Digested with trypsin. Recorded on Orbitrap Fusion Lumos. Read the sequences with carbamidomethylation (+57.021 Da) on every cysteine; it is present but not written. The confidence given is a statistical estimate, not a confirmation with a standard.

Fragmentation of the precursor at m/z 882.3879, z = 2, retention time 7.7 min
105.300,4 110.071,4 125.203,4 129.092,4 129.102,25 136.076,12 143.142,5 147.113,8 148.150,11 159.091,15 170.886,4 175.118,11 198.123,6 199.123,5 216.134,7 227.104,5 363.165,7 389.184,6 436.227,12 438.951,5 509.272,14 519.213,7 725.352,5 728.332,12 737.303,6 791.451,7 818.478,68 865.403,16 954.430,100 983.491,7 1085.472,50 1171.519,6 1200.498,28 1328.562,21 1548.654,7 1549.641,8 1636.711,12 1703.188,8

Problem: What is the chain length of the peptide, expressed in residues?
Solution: Number of residues: 14.

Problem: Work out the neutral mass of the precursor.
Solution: Neutral mass = 2 × (m/z − 1.00728) = 1762.761 Da.

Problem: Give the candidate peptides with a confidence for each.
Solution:
#1 KSGYQDMPEYENFR, very high

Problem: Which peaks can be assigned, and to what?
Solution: immonium Y (136.08); y1+ (175.12); b2-H2O+ (198.12); b2+ (216.13); internal-PE (227.10); y5+ (728.33); y11-H2O++ (737.30); y7+ (954.43); y8+ (1085.47); y9+ (1200.50); b11+ (1328.56); y12+ (1548.65)

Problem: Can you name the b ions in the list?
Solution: b2 and b11.

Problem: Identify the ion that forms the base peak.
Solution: m/z 954.430 is assigned as y7+, that is, the last 7 residues (PEYENFR), charge 1+.